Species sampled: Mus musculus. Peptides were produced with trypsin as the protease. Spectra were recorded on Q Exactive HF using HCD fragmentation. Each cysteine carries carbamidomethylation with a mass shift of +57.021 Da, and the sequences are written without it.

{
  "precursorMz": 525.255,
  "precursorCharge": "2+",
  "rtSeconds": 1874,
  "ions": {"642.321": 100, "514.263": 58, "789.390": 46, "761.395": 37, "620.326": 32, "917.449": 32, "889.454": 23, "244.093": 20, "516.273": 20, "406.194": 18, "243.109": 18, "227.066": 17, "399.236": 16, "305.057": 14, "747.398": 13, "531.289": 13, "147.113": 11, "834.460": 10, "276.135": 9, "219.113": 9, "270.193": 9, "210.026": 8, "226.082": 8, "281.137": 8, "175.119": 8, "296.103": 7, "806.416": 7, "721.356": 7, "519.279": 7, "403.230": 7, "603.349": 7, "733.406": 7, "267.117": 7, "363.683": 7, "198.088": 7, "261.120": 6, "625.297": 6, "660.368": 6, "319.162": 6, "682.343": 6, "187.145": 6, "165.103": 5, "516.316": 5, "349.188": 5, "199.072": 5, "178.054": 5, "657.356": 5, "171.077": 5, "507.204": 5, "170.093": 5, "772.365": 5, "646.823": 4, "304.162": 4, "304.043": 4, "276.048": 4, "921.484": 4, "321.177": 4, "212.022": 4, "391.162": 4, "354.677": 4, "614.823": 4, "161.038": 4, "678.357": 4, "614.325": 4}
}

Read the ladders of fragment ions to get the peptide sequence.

The precursor at m/z 525.255, charge 2+, has a neutral mass of 1048.495 Da.

The b series goes from the N-terminus, and its starting value is a proton (1.007):
b2 270.193: +269.186 = a gap that could be L/I + R
b3 399.236: +129.043 = E
b4 514.263: +115.027 = D
b5 642.321: +128.058 = Q
b6 789.390: +147.069 = F
b7 917.449: +128.059 = Q
End of the b ladder to MH+ - H2O: 114.04 = N

Together the steps give {269.186}EDQFQN, with each open stretch written as its mass.

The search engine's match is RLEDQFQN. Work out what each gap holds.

269.186: RL, 269.185 by calculation
Whole peptide: calculated 1048.494 Da, measured 1048.495.

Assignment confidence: 0.99
Interpreted peaks: b5 at 642.321, b4 at 514.263, b6 at 789.390, a6 at 761.395, b7 at 917.449, a7 at 889.454, y2-NH3 at 244.093, y2-H2O at 243.109, b3 at 399.236, b2 at 270.193, y2 at 261.120, b5-NH3 at 625.297, b6-NH3 at 772.365, y3-NH3 at 391.162, a5 at 614.325